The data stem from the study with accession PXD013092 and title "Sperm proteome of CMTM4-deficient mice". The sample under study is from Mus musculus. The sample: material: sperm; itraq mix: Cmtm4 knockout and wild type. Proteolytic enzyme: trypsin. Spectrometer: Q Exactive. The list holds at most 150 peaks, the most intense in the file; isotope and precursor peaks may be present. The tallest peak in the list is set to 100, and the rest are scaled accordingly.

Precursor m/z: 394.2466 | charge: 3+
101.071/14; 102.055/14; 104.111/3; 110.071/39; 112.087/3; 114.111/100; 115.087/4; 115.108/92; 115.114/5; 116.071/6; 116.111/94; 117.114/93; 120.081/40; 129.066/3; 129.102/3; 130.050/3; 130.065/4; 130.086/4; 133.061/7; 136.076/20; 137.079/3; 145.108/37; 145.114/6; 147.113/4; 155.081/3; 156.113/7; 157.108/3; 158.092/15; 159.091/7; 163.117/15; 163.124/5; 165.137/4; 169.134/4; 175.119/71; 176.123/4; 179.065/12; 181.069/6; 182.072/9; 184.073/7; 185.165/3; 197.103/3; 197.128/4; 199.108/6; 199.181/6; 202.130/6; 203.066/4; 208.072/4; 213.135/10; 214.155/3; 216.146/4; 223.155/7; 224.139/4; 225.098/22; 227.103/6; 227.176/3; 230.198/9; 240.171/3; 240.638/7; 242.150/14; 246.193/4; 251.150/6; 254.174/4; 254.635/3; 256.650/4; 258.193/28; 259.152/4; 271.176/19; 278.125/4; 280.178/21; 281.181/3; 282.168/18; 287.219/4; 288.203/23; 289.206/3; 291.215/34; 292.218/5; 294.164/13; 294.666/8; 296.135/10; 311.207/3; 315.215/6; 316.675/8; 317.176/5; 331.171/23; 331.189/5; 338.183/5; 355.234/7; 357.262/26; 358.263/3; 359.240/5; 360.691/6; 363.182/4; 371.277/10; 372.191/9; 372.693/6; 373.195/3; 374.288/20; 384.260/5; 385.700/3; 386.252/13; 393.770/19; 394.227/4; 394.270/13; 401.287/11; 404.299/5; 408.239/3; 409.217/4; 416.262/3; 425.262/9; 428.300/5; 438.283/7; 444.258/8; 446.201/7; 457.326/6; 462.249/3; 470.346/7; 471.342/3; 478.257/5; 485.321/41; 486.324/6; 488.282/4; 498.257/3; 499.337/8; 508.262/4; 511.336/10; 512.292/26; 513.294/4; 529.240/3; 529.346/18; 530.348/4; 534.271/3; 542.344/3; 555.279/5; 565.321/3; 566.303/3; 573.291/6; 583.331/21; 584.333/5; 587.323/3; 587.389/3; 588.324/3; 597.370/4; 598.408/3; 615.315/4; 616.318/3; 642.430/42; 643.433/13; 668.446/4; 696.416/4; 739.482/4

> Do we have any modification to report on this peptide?
Reportable modification: yes; an iTRAQ 4-plex tag on the N-terminus.

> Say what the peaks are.
175.12: y1 +R, 288.20: y2 +I, 425.26: y3 +H, 213.14: y3^2, 512.29: y4 +S, 256.65: y4^2, 583.33: y5 +A, 696.42: y6 +I, 258.19: b1 +[iTRAQ4plex]-L, 357.26: b2 +V, 485.32: b3 +Q, 598.41: b4 +I, 157.11: y1-H2O, 158.09: y1-NH3, 271.18: y2-NH3, 408.24: y3-NH3, 565.32: y5-H2O, 566.30: y5-NH3, 230.20: a1, 457.33: a3, 278.13: internal-ASH-H2O, 296.14: internal-ASH, 338.18: internal-SHI, 409.22: internal-IASH, 101.07: Q immonium, 110.07: H immonium, 112.09: R-NH3 immonium, 145.11: tag ion, 114.11: reporter, 115.11: reporter, 115.11: reporter, 116.11: reporter, 117.11: reporter, 176.12: y1+i, 289.21: y2+i, 358.26: b2+i, 486.32: b3+i, 513.29: y4+i, 584.33: y5+i

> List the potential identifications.
#1 [iTRAQ4plex]-LVQIASHIR, 0.99

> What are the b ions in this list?
b1, b2, b3 and b4.

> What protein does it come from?
6820408C15Rik protein (6820408C15Rik, B2RQ99), residues 215 to 223.